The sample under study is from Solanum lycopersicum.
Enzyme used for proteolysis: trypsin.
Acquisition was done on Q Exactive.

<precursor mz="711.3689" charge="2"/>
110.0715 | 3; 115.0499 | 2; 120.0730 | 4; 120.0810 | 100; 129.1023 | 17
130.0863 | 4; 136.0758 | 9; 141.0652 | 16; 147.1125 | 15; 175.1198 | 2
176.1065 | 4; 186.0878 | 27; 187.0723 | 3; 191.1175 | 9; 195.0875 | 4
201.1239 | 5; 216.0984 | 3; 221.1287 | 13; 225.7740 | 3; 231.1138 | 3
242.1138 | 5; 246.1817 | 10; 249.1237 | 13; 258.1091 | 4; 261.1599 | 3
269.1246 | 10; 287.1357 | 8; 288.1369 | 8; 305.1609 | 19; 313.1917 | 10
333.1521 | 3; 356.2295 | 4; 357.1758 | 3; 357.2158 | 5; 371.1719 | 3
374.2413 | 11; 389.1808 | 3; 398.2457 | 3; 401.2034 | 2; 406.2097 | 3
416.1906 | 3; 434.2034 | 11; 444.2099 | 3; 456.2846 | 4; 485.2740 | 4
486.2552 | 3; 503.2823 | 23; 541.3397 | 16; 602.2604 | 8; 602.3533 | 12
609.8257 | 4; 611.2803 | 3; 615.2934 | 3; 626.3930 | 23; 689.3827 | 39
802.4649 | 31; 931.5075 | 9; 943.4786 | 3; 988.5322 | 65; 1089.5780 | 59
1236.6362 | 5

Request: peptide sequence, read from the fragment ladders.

The neutral mass of the precursor (m/z 711.3689, 2+) is 1420.723 Da.

Start at 19.018 (water plus a proton) and follow the y series from the C-terminus:
y1 147.1125: +128.0947 = K
y2 246.1817: +99.0692 = V
y3 374.2413: +128.0596 = Q
y4 503.2823: +129.0410 = E
y5 602.3533: +99.0710 = V
y6 689.3827: +87.0294 = S
y7 802.4649: +113.0822 = L/I
y8 931.5075: +129.0426 = E
y9 988.5322: +57.0247 = G
y10 1089.5780: +101.0458 = T
y11 1236.6362: +147.0582 = F
What remains between the final y ion and the whole peptide (MH+)? 185.09 = a gap that could be A + N, or G + Q

The b series is read from the N-terminus and starts from a proton (1.007):
b 115.0499: +114.0426 = possibly N, or G + G
b 186.0878: +71.0379 = A
b 333.1521: +147.0643 = F
b 434.2034: +101.0513 = T

The steps fix [114.0426 Da]AFTGELSVEQVK, where a mass stands for residues that they leave open. Each L may be isoleucine.

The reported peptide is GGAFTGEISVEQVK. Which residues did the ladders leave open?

GG weighs 114.043, for the gap of 114.0426.
Calculated mass 1420.720 Da; observed 1420.723 Da.

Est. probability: 99%
Peak labels: 120.0810 (imm(F)), 988.5322 (y9), 1089.5780 (y10), 689.3827 (y6), 802.4649 (y7), 186.0878 (b3), 503.2823 (y4), 305.1609 (a4), 129.1023 (y1-H2O), 147.1125 (y1), 221.1287 (internal-FT-CO), 249.1237 (internal-FT), 602.3533 (y5), 374.2413 (y3), 434.2034 (b5), 246.1817 (y2), 931.5075 (y8), 602.2604 (b7-H2O), 357.2158 (y3-NH3), 1236.6362 (y11), 201.1239 (internal-IS), 609.8257 (y11-H2O++), 485.2740 (y4-H2O), 356.2295 (y3-H2O), 258.1091 (internal-EQ), 130.0863 (y1-NH3), 486.2552 (y4-NH3), 357.1758 (internal-VEQ), 231.1138 (internal-FT-H2O), 406.2097 (a5), 416.1906 (b5-H2O), 444.2099 (internal-SVEQ), 187.0723 (internal-GE), 333.1521 (b4), 401.2034 (internal-TGEI), 115.0499 (b2)